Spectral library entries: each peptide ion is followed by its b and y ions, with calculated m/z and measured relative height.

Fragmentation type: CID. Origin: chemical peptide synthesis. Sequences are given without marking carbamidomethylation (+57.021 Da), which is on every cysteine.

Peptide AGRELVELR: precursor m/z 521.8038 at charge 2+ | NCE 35
1) 175.119 11% (y1+)
2) 285.167 4% (b3+)
3) 288.203 94% (y2+)
4) 414.210 3% (b4+)
5) 417.246 6% (y3+)
6) 457.775 3% (y7++)
7) 486.285 2% (y8++)
8) 516.314 2% (y4+)
9) 527.294 2% (b5+)
10) 626.362 11% (b6+)
11) 629.398 10% (y5+)
12) 755.405 100% (b7+)
13) 758.441 12% (y6+)
14) 868.489 12% (b8+)

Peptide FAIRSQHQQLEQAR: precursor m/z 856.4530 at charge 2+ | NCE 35
1) 246.156 4% (y2+)
2) 332.197 5% (b3+)
3) 374.215 61% (y3+)
4) 484.757 18% (b8++)
5) 488.298 38% (b4+)
6) 503.257 21% (y4+)
7) 505.262 4% (y8++)
8) 548.786 29% (b9++)
9) 569.292 4% (y9++)
10) 575.330 12% (b5+)
11) 605.328 16% (b10++)
12) 612.808 9% (y10++)
13) 616.341 32% (y5+)
14) 669.849 30% (b11++)
15) 690.858 16% (y11++)
16) 703.389 41% (b6+)
17) 733.879 57% (b12++)
18) 744.400 32% (y6+)
19) 747.400 18% (y12++)
20) 769.397 29% (b13++)
21) 840.448 84% (b7+)
22) 872.458 41% (y7+)
23) 968.506 36% (b8+)
24) 1009.517 62% (y8+)
25) 1096.565 30% (b9+)
26) 1137.576 34% (y9+)
27) 1209.649 25% (b10+)
28) 1224.608 100% (y10+)
29) 1338.691 77% (b11+)
30) 1466.750 7% (b12+)
31) 1493.793 4% (y12+)
32) 1537.787 54% (b13+)
33) 1564.830 4% (y13+)

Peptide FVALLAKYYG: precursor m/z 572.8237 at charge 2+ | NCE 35
1) 239.103 18% (y2+)
2) 247.144 21% (b2+)
3) 301.153 2% (y5++)
4) 318.181 22% (b3+)
5) 357.695 2% (y6++)
6) 402.166 10% (y3+)
7) 414.237 3% (y7++)
8) 431.265 28% (b4+)
9) 449.755 8% (y8++)
10) 453.776 13% (b8++)
11) 499.289 12% (y9++)
12) 530.261 28% (y4+)
13) 535.308 76% (b9++)
14) 544.349 80% (b5+)
15) 601.298 100% (y5+)
16) 615.386 26% (b6+)
17) 714.382 97% (y6+)
18) 743.481 14% (b7+)
19) 827.466 59% (y7+)
20) 898.503 71% (y8+)
21) 906.545 83% (b8+)
22) 997.572 4% (y9+)
23) 1069.608 2% (b9+)

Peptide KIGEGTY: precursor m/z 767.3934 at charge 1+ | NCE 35
1) 242.186 3% (b2+)
2) 283.129 9% (y2+)
3) 299.208 15% (b3+)
4) 340.150 12% (y3+)
5) 428.250 60% (b4+)
6) 469.193 7% (y4+)
7) 485.272 25% (b5+)
8) 526.214 44% (y5+)
9) 586.320 100% (b6+)
10) 639.298 81% (y6+)

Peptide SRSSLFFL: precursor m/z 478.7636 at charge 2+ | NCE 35
1) 244.140 3% (b2+)
2) 279.170 75% (y2+)
3) 339.682 4% (b6++)
4) 413.216 100% (b7++)
5) 418.204 2% (b4+)
6) 426.239 18% (y3+)
7) 435.248 2% (y7++)
8) 531.289 19% (b5+)
9) 678.357 95% (b6+)
10) 713.387 3% (y6+)
11) 825.425 71% (b7+)